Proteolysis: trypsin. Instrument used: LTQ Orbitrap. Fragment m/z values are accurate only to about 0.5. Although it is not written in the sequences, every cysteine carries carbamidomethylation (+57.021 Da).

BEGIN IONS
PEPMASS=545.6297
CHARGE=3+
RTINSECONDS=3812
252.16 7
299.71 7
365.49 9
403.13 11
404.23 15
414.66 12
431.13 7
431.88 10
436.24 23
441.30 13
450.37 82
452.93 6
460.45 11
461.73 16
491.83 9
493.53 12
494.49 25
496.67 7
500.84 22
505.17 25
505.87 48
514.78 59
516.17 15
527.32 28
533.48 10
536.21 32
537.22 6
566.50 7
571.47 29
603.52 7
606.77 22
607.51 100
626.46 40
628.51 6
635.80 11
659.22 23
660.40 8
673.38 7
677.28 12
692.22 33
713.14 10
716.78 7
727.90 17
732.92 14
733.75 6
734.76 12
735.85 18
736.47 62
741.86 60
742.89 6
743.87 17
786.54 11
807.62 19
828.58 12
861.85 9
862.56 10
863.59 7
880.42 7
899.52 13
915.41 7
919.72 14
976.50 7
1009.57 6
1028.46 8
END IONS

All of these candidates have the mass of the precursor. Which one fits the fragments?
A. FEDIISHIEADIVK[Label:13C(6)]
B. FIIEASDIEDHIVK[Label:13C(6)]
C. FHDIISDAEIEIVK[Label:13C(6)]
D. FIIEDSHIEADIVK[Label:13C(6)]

Choice C, FHDIISDAEIEIVK[Label:13C(6)]. How many b and y ions does each candidate match? 6 for A, 6 for B, 22 for C and 6 for D.

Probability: 99%
Fragment ions:
  365.49 y3
  404.23 y7^2
  414.66 b7^2
  441.30 b8-H2O^2
  450.37 b8^2
  452.93 y8-H2O^2
  461.73 y8^2
  494.49 y4
  514.78 b9^2
  571.47 b10^2
  607.51 y5
  626.46 b5
  635.80 b11^2
  692.22 b12^2
  736.47 y6
  741.86 b13^2
  807.62 y7
  828.58 b7
  899.52 b8
  1009.57 y9
  1028.46 b9